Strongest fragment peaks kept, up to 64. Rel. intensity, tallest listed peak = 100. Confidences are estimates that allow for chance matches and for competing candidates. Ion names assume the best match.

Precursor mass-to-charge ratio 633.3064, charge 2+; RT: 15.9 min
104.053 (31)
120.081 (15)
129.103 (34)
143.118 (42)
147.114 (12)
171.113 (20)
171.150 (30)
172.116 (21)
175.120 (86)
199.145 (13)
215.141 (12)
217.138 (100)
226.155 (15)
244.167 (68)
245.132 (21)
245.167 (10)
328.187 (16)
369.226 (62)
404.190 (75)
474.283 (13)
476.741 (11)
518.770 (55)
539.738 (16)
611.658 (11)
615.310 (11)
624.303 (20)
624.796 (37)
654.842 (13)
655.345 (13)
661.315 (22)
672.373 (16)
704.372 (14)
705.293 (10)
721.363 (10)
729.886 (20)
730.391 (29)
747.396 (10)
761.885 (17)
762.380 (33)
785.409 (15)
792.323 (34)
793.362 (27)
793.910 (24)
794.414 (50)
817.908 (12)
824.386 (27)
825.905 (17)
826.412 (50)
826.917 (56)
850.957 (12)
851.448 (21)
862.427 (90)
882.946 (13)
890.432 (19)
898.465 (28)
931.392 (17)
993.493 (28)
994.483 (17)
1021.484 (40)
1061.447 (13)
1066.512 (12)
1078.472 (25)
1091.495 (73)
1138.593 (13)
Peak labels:
  175.120 y1
  404.190 y3
  705.293 y5
  792.323 y6
  171.113 b2
  474.283 b4
  747.396 b6
  862.427 b7
  1091.495 b9
  1078.472 y8-17
  539.738 y8-17^2
  143.118 a2
  624.303 precursor-18^2
  624.796 precursor-17^2
  120.081 imm F
Interpretation: AVFRSWDNDR, 0.99
Modifications: none; Precursor mass error: +2.7 ppm; Intensity explained: 32%; Bond coverage: 6 of 9; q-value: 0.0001; Protein: Pyruvate, phosphate dikinase (DEACI_1288, A0A8S0X7P4); Protein positions: 208-217; Precursor neutral mass: 1264.598 Da; Order taken from the database: A1-V2, F3-R4, N8-D9
Likely co-fragmented peptide: VVEIYGPESSGK/2 at m/z 632.83, with y1 147.114, b2 199.145, b3 328.187, y7 661.315, y8 824.386, y10 1066.512

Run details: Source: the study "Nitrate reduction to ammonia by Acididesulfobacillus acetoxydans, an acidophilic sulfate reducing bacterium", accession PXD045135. Sampled organism(s): Acididesulfobacillus acetoxydans. Sample details: strain: DSM 29876; material: cells; medium: anoxic basal medium with glycerol and yeast extract; time: mid-exponential phase; treatment: sulfate as electron acceptor (20 mM sulfate). Protease used: trypsin. The mass spectrometer used was Orbitrap Exploris 480, with HCD as the fragmentation method.